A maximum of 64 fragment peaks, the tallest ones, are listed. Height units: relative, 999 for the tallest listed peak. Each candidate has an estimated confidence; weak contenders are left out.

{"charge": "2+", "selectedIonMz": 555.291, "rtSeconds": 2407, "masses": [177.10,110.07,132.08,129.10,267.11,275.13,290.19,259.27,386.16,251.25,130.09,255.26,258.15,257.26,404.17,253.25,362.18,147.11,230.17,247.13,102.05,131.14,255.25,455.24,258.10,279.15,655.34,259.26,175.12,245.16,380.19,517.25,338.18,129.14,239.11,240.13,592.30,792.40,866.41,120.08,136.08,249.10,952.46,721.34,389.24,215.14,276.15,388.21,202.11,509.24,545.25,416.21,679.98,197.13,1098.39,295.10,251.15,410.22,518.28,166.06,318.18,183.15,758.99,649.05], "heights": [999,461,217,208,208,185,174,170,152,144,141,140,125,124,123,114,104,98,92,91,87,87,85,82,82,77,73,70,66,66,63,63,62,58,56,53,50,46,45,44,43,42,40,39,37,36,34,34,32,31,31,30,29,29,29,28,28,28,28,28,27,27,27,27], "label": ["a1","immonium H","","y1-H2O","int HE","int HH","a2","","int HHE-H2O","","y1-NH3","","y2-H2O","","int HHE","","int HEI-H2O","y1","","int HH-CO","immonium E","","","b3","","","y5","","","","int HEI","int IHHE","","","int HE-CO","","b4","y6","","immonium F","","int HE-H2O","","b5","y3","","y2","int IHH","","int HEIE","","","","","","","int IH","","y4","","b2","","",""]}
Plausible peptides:
* [+57.0215]-FIHHEIEK (prob. 65%)

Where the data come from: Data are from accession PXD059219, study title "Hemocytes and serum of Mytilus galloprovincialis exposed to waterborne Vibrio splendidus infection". Taxon: Mytilus galloprovincialis. Conditions of this sample: run type: fraction series; material: hemocytes; tmt mix: 5 control and 5 Vibrio splendidus infected pools; fraction: high pH fraction 1. Protein digestion was performed with trypsin. Acquisition was done on LTQ Orbitrap Elite.